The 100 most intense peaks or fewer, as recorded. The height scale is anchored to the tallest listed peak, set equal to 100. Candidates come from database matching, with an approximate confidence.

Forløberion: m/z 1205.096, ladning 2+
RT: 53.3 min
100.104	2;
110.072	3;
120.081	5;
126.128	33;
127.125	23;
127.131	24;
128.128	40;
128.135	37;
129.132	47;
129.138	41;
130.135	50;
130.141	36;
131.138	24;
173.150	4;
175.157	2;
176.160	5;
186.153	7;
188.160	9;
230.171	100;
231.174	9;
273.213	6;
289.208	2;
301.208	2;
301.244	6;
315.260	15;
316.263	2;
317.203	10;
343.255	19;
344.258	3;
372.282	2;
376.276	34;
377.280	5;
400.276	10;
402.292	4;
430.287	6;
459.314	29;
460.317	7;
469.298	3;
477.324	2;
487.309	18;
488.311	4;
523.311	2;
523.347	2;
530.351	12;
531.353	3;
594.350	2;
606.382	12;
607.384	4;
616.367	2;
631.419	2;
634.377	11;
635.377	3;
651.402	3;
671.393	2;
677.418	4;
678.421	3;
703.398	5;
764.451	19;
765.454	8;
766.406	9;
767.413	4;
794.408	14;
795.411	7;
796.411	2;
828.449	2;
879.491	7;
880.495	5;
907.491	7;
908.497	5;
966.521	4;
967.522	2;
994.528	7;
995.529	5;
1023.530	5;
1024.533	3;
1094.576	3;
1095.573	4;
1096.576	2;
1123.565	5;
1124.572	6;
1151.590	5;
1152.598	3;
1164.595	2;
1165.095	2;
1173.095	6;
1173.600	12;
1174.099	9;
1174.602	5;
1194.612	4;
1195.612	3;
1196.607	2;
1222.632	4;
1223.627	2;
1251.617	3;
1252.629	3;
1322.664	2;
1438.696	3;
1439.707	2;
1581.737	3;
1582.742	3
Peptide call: (tmt)-LGSFC(cam)LSEAGAGSDSFAM(ox)K(tmt), probability 0.99
Elemental formula: C98[13C]8H167N23[15N]2O34S2; Explained intensity: 89%; From protein: Short/branched chain specific acyl-CoA dehydrogenase, mitochondrial (Acadsb, Q9DBL1); Protein positions: 171-189; Organism: Mus musculus; Neutral mass: 2408.177 Da; Residues the ladder does not order: G12-D14, S15-F16
Peak assignments: 230.171 whole tag; 130.135 reporter; 129.132 reporter; 129.138 reporter; 128.128 reporter; 128.135 reporter; 130.141 reporter; 376.276 y1; 126.128 reporter; 459.314 a3; 127.131 reporter; 131.138 reporter; 127.125 reporter; 764.451 y5-CH4SO; 343.255 b1; 487.309 b3; 315.260 a1; 794.408 b5; 1173.600 parent-CH4SO(2+) 13C; 606.382 a4; 530.351 y3-CH4SO; 634.377 b4; 400.276 b2; 231.174 whole tag 13C; 1174.099 parent-CH4SO(2+) 13C2; 765.454 y5-CH4SO 13C; 795.411 b5 13C; 907.491 b6; 879.491 a6; 994.528 b7; 460.317 a3 13C; 1173.095 parent-CH4SO(2+); 1124.572 b8 13C; 1123.565 b8; 908.497 b6 13C; 1174.602 parent-CH4SO(2+) 13C3; 1151.590 y10-CH4SO; 377.280 y1 13C; 120.081 imm. F; 1023.530 y8-CH4SO; 995.529 b7 13C; 880.495 a6 13C; 1222.632 y11-CH4SO; 607.384 a4 13C; 1095.573 a8; 677.418 y4-CH4SO; 488.311 b3 13C; 1194.612 b9; 531.353 y3-CH4SO 13C; 678.421 y4-CH4SO 13C; 1251.617 b10; 1581.737 b14; 1195.612 b9 13C; 1024.533 y8-CH4SO 13C; 1582.742 b14 13C; 1152.598 y10-CH4SO 13C; 469.298 b3-H2O; 635.377 b4 13C; 344.258 b1 13C; 1094.576 y9-CH4SO; 1438.696 y13-CH4SO; 1252.629 b10 13C; 523.311 y2; 828.449 y5; 316.263 a1 13C; 616.367 b4-H2O; 1322.664 b11; 796.411 b5 13C2; 1096.576 a8 13C; 1223.627 a10; 594.350 y3; 372.282 a2; 1439.707 y13-CH4SO 13C; 1196.607 b9 13C2

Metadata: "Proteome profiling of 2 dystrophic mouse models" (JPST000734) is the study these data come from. Taxonomy: Mus musculus. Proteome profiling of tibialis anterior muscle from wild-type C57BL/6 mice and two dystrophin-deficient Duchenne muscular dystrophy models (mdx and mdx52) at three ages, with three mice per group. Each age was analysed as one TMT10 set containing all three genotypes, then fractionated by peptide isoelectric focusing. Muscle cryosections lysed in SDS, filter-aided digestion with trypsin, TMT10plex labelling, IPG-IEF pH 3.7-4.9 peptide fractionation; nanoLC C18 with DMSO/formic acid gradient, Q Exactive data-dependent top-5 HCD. The sample: strain: C57BL/6 background; material: tibialis anterior muscle; health: mixed: healthy and Duchenne muscular dystrophy models; time: 16 weeks of age; multiplexed genotypes: wild type, mdx, mdx52 (3 mice each); fraction: IEF fraction 40. Digestion of the proteins employed trypsin. Mass spectrometer: Q Exactive. Fragmentation method: HCD.